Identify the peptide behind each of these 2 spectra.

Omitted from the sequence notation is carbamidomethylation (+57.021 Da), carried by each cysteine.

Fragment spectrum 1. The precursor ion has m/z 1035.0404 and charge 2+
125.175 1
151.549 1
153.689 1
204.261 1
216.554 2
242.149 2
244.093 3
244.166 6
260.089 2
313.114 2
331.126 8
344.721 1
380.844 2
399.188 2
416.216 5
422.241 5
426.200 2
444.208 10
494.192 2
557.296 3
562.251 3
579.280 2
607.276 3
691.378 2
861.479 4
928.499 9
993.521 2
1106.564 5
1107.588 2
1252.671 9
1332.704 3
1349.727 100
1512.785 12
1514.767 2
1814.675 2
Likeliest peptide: ISDGAIYPPLNPATAVMNPK
P(correct): 90%
Fragment ions: {"GAI internal": 242.149, "DGA internal": 244.093, "y2": 244.166, "SDG internal": 260.089, "SDGA internal": 331.126, "a5": 416.216, "PPLN internal": 422.241, "b5-H2O": 426.200, "b5": 444.208, "b6": 557.296, "y9": 928.499, "y12": 1252.671, "y13-NH3": 1332.704, "y13": 1349.727, "y14": 1512.785}

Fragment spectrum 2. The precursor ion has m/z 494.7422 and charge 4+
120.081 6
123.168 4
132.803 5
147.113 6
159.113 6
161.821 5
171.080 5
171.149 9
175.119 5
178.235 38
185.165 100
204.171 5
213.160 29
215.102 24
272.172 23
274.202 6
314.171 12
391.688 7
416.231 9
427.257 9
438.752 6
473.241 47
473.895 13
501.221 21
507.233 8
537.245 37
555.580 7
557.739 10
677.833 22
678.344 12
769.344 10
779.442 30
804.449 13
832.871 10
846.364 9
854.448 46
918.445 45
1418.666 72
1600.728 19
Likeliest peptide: LVVDMPEHHPGNLGGTM[+15.9949]R
P(correct): 90%
Fragment ions: {"y1": 175.119, "a2": 185.165, "b2": 213.160, "VD internal": 215.102, "VVD internal": 314.171, "b4": 427.257, "PEHH internal": 501.221, "y5": 537.245, "y15+++": 555.580, "y15++": 832.871, "y9-CH4SO": 854.448, "y9": 918.445, "y13": 1418.666, "y15-CH4SO": 1600.728}

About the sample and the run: The study's record names Spodoptera frugiperda and Trichoplusia ni. Digestion was done with trypsin. These are deconvoluted peaks, so an ion of higher charge, the precursor included, can appear at its 1+ m/z.